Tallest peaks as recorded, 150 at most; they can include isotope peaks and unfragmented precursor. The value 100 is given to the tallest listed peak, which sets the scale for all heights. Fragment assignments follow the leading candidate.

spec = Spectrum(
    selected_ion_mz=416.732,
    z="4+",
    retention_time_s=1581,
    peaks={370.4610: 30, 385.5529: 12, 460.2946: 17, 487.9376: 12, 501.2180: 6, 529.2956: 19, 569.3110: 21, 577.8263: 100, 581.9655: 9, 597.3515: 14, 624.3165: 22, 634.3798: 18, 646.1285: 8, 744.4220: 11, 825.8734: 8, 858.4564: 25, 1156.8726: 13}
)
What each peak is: y13++++ 370.4610, y10+++ 385.5529, y4+ 460.2946, y9++ 529.2956, y10-NH3++ 569.3110, y10++ 577.8263, y5+ 597.3515, y11++ 634.3798, y6+ 744.4220, y7+ 858.4564
Interpretation: NAPNIPAKNFHALTR - secure
Modified residues: none | Monoisotopic mass: 1662.8954 Da | Backbone bonds with an ion: 8 of 14 | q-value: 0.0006

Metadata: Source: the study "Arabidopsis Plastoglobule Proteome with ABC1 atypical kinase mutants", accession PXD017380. Species: Arabidopsis thaliana. Sample conditions: strain: Col-0; time: 2.5 weeks growth; medium: soil, 16 hour photoperiod. Enzyme used for proteolysis: trypsin. Spectrometer: Q Exactive.